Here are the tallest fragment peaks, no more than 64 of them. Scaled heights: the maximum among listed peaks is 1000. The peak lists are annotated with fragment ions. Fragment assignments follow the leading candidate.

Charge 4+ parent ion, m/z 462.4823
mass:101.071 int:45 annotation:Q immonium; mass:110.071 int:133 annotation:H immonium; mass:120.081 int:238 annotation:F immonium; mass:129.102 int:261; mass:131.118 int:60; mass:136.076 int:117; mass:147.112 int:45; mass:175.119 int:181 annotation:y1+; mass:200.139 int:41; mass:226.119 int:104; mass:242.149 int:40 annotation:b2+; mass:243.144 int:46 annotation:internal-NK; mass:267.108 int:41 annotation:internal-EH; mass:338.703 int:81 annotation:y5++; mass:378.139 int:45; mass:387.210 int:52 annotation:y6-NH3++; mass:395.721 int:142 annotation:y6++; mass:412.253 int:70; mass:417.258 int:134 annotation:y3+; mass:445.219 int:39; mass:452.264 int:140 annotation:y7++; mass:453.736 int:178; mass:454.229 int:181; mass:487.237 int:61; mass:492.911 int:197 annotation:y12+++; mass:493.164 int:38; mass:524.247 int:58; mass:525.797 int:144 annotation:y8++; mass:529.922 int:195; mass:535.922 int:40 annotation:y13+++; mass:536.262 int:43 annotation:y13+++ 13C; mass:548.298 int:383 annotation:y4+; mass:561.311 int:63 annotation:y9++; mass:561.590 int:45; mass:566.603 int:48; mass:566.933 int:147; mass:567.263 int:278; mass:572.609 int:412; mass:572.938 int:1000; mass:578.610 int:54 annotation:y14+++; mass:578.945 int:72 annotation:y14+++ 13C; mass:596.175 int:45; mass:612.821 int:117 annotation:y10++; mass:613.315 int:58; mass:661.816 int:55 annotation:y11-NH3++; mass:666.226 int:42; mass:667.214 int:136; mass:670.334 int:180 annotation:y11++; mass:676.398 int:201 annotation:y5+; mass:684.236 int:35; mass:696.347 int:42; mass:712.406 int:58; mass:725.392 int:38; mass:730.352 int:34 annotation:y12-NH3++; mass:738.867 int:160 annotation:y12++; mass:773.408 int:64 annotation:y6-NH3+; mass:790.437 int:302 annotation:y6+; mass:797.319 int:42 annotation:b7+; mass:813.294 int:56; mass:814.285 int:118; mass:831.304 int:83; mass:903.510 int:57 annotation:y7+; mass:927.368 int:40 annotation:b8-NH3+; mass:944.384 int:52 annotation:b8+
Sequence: IQEHDCAFINKMNKR (prob. 99%)
Calculated mass: 1845.8978 Da
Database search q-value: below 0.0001
Order not fixed by the main ion series: N13-K14

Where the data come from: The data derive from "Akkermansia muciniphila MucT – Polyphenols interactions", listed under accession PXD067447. This sample is of Akkermansia muciniphila ATCC BAA-835 origin. Recorded for this sample: strain: MucT (ATCC BAA-835); material: cells; medium: basal medium; treatment: vehicle control; time: 21 h. Protease for the digest: trypsin. Data were collected with HCD fragmentation on Orbitrap Exploris 480.